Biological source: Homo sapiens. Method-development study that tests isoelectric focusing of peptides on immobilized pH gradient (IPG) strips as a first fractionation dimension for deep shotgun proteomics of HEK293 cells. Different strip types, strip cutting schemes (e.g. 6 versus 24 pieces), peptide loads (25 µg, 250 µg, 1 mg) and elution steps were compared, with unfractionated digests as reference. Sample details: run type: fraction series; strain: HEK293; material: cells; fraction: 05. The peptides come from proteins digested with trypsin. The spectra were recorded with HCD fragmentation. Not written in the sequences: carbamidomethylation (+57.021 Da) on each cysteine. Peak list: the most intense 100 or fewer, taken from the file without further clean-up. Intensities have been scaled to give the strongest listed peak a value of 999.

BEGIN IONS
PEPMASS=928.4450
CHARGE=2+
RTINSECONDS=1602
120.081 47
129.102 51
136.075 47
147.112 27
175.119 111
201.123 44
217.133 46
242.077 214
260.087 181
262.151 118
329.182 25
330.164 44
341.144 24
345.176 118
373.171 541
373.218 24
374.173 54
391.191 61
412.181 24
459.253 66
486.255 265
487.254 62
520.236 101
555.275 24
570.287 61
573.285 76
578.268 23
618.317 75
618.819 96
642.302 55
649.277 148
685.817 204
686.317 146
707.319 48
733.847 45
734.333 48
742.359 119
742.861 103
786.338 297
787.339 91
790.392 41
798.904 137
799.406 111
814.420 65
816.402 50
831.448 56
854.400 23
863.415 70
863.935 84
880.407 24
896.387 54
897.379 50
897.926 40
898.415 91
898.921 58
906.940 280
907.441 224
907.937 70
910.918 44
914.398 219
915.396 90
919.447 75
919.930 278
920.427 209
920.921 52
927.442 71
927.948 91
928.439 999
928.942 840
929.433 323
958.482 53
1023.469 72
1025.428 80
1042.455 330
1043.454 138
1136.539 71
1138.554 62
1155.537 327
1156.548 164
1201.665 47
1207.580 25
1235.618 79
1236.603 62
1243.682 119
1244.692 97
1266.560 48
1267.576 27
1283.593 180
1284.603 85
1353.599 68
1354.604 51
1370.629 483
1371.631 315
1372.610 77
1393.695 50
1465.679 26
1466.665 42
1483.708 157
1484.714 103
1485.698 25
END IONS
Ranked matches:
1) (carb)-SELLSQLQQHEEESR, 99%
Calculated mass: 1854.8708 Da
Mass error: +2.5 ppm
Share of listed intensity explained: 74%
Backbone bonds with an ion: 14 of 14
Species: Homo sapiens
Measured neutral mass: 1854.875 Da
Peak assignments:
| m/z | ion |
|---|---|
| 175.119 | y1+ |
| 201.123 | int. LS |
| 242.077 | b2-H2O+ |
| 260.087 | b2+ |
| 262.151 | y2+ |
| 329.182 | int. LSQ |
| 345.176 | a3+ |
| 373.171 | b3+ |
| 374.173 | b3+ M+1 |
| 391.191 | y3+ |
| 486.255 | b4+ |
| 487.254 | b4+ M+1 |
| 520.236 | y4+ |
| 555.275 | b5-H2O+ |
| 573.285 | b5+ |
| 578.268 | y9++ |
| 642.302 | y10++ |
| 649.277 | y5+ |
| 685.817 | y11++ |
| 686.317 | y11++ M+1 |
| 733.847 | y12-NH3++ |
| 742.359 | y12++ |
| 742.861 | y12++ M+1 |
| 786.338 | y6+ |
| 787.339 | y6+ M+1 |
| 790.392 | y13-NH3++ |
| 798.904 | y13++ |
| 799.406 | y13++ M+1 |
| 814.420 | b7+ |
| 863.415 | y14++ |
| 896.387 | y7-H2O+ |
| 897.379 | y7-NH3+ |
| 914.398 | y7+ |
| 915.396 | y7+ M+1 |
| 919.447 | p-H2O++ |
| 919.930 | p-NH3++ |
| 920.427 | p-NH3++ M+1 |
| 920.921 | p-NH3++ M+2 |
| 928.439 | p++ |
| 928.942 | p++ M+1 |
| 1025.428 | y8-NH3+ |
| 1042.455 | y8+ |
| 1043.454 | y8+ M+1 |
| 1155.537 | y9+ |
| 1156.548 | y9+ M+1 |
| 1266.560 | y10-NH3+ |
| 1283.593 | y10+ |
| 1284.603 | y10+ M+1 |
| 1353.599 | y11-NH3+ |
| 1354.604 | y11-NH3+ M+1 |
| 1370.629 | y11+ |
| 1371.631 | y11+ M+1 |
| 1465.679 | b12+ |
| 1483.708 | y12+ |
| 1484.714 | y12+ M+1 |